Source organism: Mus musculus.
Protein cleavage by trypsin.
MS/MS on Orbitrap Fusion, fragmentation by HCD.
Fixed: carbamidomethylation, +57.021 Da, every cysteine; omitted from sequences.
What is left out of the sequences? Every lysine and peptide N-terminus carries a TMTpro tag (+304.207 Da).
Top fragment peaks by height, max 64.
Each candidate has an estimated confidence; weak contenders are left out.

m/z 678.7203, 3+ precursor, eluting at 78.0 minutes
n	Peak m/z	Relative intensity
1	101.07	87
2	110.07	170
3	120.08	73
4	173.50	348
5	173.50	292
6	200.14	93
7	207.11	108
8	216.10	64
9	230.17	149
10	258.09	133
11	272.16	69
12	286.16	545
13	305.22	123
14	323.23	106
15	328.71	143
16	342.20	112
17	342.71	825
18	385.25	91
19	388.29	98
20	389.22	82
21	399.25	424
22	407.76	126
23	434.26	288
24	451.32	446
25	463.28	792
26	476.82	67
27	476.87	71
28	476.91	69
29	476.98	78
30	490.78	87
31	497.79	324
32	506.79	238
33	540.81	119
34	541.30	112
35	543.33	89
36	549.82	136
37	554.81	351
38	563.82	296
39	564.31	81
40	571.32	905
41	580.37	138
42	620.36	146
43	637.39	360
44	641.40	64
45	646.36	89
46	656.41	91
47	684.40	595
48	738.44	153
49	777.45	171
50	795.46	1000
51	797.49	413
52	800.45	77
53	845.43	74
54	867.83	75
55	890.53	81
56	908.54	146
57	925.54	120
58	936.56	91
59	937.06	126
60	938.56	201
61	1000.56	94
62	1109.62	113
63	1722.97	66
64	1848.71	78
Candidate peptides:
1) EHLLQSNIGTGEK, 0.99
PTMs: only the fixed ones
Molecular formula: C76[13C]14H150N20[15N]4O28
Theoretical neutral mass: 2033.1402 Da
Precursor error: -0.6 ppm
Matched intensity: 72%
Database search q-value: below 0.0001
Organism: Mus musculus
Observed mass: 2033.139 Da
Fragment assignments:
795.46 → y5
571.32 → b2
342.71 → b3^2
463.28 → b5^2
684.40 → b3
286.16 → b2^2
451.32 → y1
399.25 → b4^2
797.49 → b4
637.39 → y3
554.81 → b7-18^2
497.79 → b6-18^2
563.82 → b7^2
434.26 → b1
506.79 → b6^2
777.45 → y5-18
110.07 → H immonium
738.44 → y4
620.36 → b8^2
908.54 → y6
580.37 → y2
305.22 → intact tag
925.54 → b5
1109.62 → y8
656.41 → a3
543.33 → a2
101.07 → Q immonium
389.22 → y5-18^2
890.53 → y6-18
216.10 → int(QS)